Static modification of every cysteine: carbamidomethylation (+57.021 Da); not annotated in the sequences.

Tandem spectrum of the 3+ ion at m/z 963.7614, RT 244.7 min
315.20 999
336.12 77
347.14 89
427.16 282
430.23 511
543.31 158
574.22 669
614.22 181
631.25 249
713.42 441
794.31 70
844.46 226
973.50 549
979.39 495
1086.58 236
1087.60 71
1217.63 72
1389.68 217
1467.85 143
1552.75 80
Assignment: [-17.0265]-QGSGNFGYNAATGEYGDMIEMGILDPAK
Chance of being right: 0.99
Modified residues: cyclisation to pyroglutamate on the N-terminus; Backbone bonds with an ion: 14 of 27; Protein's organism: Pseudomonas putida; Measured neutral mass: 2888.262 Da; Order not fixed by the main ion series: Q1-N5, N9-A10, A11-Y15, G16-D17, G22-I23, P26-K28
Matched peaks:
mz,ion
315.20,y3
574.22,b6
973.50,y9
430.23,y4
979.39,b10
713.42,y7
427.16,b5
631.25,b7
1086.58,y10
844.46,y8
1389.68,y13
614.22,b7-NH3
543.31,y5
336.12,internal-YGD
1217.63,y11
794.31,b8

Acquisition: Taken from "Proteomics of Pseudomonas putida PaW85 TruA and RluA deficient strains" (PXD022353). Sample species: Pseudomonas putida KT2440. Digestion protease: trypsin. Which instrument? LTQ Orbitrap XL.